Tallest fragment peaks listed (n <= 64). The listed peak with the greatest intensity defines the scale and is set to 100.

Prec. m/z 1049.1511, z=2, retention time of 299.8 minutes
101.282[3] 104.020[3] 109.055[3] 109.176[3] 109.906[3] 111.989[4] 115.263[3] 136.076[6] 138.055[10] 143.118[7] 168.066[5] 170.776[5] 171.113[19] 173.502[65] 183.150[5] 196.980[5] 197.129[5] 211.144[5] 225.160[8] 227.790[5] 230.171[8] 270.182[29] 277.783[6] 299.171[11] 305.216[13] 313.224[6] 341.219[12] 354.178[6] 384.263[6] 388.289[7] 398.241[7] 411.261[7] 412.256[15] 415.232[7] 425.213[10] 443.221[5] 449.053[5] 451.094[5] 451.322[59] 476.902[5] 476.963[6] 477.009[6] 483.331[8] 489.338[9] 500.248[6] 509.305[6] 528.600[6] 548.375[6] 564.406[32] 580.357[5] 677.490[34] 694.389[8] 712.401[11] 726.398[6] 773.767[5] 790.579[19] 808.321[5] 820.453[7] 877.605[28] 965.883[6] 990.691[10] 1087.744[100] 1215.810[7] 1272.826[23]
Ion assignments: 143.12 a2 | 171.11 b2 | 183.15 int PL-CO | 211.14 int PL | 270.18 b3 | 299.17 int IGQ | 305.22 intact tag | 341.22 int AVLG | 411.26 int PLSL | 451.32 y1 | 564.41 y2 | 677.49 y3 | 694.39 b9-H2O | 712.40 b9 | 790.58 y4 | 877.61 y5 | 990.69 y6 | 1087.74 y7 | 1215.81 y8 | 1272.83 y9
Interpretation: VAVLGASGGIGQPLSLLLK(+304.21), probability 0.99
Modifications: a TMTpro tag on K19 | Elemental formula: C90[13C]7H170N22[15N]2O26 | Monoisotopic mass: 2096.2894 Da | Precursor error: -0.8 ppm | Bonds covered: 12 of 18 | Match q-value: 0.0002 | Species: Mus musculus

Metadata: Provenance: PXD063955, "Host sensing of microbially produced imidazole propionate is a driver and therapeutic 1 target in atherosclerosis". The analysed material came from Mus musculus. The digestion used trypsin. These are HCD spectra acquired on Orbitrap Fusion.